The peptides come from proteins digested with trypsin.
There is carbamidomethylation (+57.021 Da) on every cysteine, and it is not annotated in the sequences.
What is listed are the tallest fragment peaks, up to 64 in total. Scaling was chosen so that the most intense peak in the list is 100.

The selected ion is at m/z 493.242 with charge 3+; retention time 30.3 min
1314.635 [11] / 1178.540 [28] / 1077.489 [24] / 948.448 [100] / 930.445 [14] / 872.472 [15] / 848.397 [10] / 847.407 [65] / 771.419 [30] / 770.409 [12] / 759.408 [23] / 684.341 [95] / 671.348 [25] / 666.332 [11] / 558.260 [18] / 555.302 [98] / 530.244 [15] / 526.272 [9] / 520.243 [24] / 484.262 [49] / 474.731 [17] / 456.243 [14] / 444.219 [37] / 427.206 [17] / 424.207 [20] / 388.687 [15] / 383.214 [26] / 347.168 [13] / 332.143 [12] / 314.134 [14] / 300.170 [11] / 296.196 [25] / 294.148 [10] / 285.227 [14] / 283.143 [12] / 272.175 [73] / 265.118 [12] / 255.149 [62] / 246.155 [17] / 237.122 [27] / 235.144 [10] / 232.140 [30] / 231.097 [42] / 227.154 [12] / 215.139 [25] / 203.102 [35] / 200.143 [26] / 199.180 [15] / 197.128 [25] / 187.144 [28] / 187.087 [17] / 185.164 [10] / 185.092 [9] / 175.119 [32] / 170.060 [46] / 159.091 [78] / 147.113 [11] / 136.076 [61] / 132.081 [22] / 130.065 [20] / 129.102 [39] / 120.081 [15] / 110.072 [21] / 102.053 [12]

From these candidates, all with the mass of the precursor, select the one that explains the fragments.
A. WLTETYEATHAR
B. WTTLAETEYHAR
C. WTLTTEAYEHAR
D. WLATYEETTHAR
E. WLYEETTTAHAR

It's A: WLTETYEATHAR.

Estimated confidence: very strong
Identified fragments:
m/z 948.448: y8
m/z 555.302: y5
m/z 684.341: y6
m/z 159.091: immonium W
m/z 272.175: a2
m/z 847.407: y7
m/z 136.076: immonium Y
m/z 484.262: y4
m/z 231.097: TE internal
m/z 203.102: TE-CO internal
m/z 175.119: y1
m/z 187.144: LT-CO internal
m/z 1178.540: y10
m/z 237.122: TY-CO internal
m/z 383.214: y3
m/z 197.128: LT-H2O internal
m/z 215.139: LT internal
m/z 1077.489: y9
m/z 110.072: immonium H
m/z 424.207: y7(2+)
m/z 246.155: y2
m/z 474.731: y8(2+)
m/z 530.244: y9-H2O(2+)
m/z 314.134: TET-H2O internal
m/z 930.445: y8-H2O
m/z 265.118: TY internal
m/z 332.143: TET internal
m/z 666.332: y6-H2O
m/z 300.170: b2